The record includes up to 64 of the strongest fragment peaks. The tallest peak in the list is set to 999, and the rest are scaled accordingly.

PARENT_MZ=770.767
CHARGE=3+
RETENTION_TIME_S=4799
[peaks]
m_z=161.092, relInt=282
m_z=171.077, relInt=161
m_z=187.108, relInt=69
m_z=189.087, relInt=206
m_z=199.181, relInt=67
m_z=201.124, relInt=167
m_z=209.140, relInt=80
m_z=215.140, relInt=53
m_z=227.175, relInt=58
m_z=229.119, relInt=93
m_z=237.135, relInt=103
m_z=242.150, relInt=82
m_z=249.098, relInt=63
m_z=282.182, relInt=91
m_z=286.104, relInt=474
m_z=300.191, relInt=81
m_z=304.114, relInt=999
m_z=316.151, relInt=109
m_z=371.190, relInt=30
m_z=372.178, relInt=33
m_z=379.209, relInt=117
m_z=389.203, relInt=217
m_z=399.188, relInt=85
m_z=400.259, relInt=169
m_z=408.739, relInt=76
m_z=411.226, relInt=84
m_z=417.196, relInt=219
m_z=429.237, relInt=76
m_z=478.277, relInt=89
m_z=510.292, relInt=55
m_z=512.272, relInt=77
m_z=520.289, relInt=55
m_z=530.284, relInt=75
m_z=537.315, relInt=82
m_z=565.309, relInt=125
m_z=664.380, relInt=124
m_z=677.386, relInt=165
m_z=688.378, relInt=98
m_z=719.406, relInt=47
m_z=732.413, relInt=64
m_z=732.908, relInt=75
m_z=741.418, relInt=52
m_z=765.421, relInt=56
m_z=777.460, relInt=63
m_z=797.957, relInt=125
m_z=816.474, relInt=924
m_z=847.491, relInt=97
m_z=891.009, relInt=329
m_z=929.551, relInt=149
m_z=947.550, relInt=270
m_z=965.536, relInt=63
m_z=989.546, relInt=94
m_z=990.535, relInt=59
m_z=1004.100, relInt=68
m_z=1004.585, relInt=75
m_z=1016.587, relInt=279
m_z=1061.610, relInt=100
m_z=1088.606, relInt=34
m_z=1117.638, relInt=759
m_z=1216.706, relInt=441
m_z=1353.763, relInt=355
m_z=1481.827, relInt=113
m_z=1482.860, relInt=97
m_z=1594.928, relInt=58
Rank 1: TSDLLSVLQHVTSLPYRPGVK - high
Modified residues: none
Calculated mass: 2309.2743 Da
Matched intensity: 86%
Bonds covered: 14 of 20
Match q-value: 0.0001
From protein: VWFD domain-containing protein (DPMN_105036, A0A9D4H8U5)
Residues whose order the peaks leave open: T1-S2, P15-R17, P18-K21
Annotated peaks: 400.259 -> y4; 816.474 -> y7; 408.739 -> y7++; 929.551 -> y8; 1016.587 -> y9; 1117.638 -> y10; 1216.706 -> y11; 1353.763 -> y12; 677.386 -> y12++; 1481.827 -> y13; 741.418 -> y13++; 797.957 -> y14++; 847.491 -> y15++; 891.009 -> y16++; 947.550 -> y17++; 1004.100 -> y18++; 1061.610 -> y19++; 189.087 -> b2; 304.114 -> b3; 417.196 -> b4; 530.284 -> b5; 732.413 -> y13-H2O++; 732.908 -> y13-NH3++; 171.077 -> b2-H2O; 286.104 -> b3-H2O; 399.188 -> b4-H2O; 512.272 -> b5-H2O; 161.092 -> a2; 389.203 -> a4; 187.108 -> int(SV); 199.181 -> int(LL-CO); 201.124 -> int(LS); 209.140 -> int(HV-CO); 227.175 -> int(LL); 229.119 -> int(DL); 237.135 -> int(HV); 242.150 -> int(LQ); 282.182 -> int(LSV-H2O); 300.191 -> int(LSV); 316.151 -> int(SDL); 379.209 -> int(LQH); 429.237 -> int(SDLL); 478.277 -> int(VLQH)

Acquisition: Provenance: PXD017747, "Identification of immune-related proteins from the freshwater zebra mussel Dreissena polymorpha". Taxon: Dreissena polymorpha. Cleavage enzyme: trypsin. The measurements were made on Q Exactive HF.